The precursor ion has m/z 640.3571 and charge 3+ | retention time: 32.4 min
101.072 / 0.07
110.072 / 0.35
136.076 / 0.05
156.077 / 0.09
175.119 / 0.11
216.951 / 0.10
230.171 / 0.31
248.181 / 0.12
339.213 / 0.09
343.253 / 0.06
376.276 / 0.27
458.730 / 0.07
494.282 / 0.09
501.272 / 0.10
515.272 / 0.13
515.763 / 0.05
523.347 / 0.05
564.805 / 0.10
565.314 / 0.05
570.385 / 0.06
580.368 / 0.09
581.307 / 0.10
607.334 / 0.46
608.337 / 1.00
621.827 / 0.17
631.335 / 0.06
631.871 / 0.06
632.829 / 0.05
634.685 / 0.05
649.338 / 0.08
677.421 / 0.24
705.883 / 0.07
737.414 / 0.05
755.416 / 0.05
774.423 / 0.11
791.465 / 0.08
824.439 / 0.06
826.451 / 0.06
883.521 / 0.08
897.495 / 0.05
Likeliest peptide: [TMT6plex]-RC[Carbamidomethyl]PGESLVNPGFK[TMT6plex]
ID confidence: 99%
Next best: none in contention
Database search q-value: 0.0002
Measured neutral mass: 1918.049 Da
Fragment annotation: 230.17 -> cleaved tag; 339.21 -> y4^2; 376.28 -> y1; 458.73 -> b6^2; 515.27 -> b7^2; 523.35 -> y2; 564.81 -> b8^2; 580.37 -> y3; 621.83 -> b9^2; 634.69 -> p-NH3^3; 677.42 -> y4; 791.47 -> y5

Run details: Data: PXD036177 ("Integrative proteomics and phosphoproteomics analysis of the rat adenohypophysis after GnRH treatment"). Taxonomy: Rattus norvegicus. Sample conditions: material: adenohypophysis; multiplexed conditions: negative control and GnRH (gonadorelin) treated. Digested with trypsin. Mass spectrometer: Q Exactive HF. Fragmentation method: HCD.